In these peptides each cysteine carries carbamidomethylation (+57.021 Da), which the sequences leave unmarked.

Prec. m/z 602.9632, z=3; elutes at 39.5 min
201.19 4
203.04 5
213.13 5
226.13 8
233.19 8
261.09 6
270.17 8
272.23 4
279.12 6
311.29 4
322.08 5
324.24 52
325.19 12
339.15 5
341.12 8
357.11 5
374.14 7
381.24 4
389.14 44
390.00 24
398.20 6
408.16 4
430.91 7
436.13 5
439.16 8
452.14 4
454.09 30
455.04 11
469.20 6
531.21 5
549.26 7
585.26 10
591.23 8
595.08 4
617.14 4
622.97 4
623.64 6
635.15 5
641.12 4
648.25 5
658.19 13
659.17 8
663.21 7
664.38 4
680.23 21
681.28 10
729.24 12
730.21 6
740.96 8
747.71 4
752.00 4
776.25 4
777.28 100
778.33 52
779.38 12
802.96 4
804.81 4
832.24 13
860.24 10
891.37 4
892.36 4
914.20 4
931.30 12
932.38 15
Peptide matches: unidentified
Observed mass: 1805.868 Da

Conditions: The sample comes from Homo sapiens. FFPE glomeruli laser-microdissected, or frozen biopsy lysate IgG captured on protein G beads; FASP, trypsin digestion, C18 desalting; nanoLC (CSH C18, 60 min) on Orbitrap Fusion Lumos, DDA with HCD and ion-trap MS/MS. Proteolysis was carried out with trypsin. MS instrument: Orbitrap Fusion Lumos | fragmentation: HCD. Low-resolution MS/MS; allow 0.5 m/z on fragment masses.